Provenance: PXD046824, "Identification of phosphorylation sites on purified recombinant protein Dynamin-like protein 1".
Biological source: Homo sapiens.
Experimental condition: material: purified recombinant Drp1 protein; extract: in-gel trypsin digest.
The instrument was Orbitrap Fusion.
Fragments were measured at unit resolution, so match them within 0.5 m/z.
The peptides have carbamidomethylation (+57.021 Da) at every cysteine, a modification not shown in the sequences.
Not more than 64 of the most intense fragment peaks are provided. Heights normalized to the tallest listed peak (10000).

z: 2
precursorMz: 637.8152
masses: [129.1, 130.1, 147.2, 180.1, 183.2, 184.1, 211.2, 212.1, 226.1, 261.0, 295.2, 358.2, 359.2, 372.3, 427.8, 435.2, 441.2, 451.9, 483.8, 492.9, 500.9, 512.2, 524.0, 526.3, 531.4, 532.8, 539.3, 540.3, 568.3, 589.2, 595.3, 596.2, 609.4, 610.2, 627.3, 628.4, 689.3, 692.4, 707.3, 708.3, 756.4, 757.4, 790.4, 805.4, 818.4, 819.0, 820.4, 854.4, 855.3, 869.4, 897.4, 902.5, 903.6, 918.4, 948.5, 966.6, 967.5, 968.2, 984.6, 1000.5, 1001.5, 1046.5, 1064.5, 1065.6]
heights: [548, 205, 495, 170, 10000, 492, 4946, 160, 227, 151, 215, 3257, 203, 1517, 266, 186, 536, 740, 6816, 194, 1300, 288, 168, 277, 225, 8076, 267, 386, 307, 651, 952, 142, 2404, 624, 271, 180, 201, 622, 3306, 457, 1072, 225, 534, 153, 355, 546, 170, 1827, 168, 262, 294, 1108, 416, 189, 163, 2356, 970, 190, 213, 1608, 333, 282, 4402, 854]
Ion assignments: none made
Proposed peptide: no reliable match
Observed mass: 1273.616 Da